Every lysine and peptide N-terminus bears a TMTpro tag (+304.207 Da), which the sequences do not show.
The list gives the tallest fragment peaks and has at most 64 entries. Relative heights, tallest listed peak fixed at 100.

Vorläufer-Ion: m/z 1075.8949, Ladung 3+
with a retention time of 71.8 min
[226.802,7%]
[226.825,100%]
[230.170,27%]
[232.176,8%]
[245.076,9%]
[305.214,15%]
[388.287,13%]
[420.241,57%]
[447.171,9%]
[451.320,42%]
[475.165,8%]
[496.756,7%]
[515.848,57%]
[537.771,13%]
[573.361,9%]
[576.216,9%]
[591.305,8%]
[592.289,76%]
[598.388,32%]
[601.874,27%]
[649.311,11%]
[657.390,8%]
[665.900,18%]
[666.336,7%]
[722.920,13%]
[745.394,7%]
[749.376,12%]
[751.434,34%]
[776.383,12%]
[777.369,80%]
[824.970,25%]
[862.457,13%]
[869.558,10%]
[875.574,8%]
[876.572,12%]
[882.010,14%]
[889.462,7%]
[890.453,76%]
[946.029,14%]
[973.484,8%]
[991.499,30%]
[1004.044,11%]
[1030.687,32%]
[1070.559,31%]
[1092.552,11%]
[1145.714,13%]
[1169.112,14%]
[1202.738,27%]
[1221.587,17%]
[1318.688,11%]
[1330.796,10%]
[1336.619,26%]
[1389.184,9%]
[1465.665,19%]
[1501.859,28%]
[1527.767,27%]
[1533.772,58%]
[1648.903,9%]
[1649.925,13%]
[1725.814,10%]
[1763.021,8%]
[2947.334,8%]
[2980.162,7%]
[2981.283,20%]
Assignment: NGDGQITTEDELFGNQGDKFK, 0.99
Modifications: only the fixed ones
Elemental formula: C122[13C]21H224N30[15N]6O47
Backbone bonds with an ion: 13 of 20
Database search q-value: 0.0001
Protein match: EF-hand domain-containing protein (Bd2723, Q6MJP7)
Observed mass: 3224.663 Da
Residues the ladder does not order: N1-D3, G4-Q5, T7-D10, E11-L12
Peak labels: 305.214 whole tag, 447.171 internal-TTED, 451.320 y1, 475.165 internal-TEDE, 515.848 y3++, 573.361 y4++, 591.305 b3, 598.388 y2, 601.874 y5++, 657.390 y6-NH3++, 665.900 y6++, 722.920 y7++, 751.434 y8++, 776.383 b5, 824.970 y9++, 889.462 b6, 946.029 y11++, 973.484 b7-NH3, 1030.687 y3, 1145.714 y4, 1169.112 y15++, 1202.738 y5, 1330.796 y6, 1501.859 y8

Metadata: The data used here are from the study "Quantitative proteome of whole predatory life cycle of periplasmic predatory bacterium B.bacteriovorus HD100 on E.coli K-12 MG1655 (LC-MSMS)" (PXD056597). Sample species: Bdellovibrio bacteriovorus HD100. Experimental condition: strain: HD100 and K-12 MG1655; material: cell pellet; genotype: wild type; medium: Ca/HEPES buffer. The peptides result from digestion with trypsin. Note that the instrument was Orbitrap Fusion Lumos.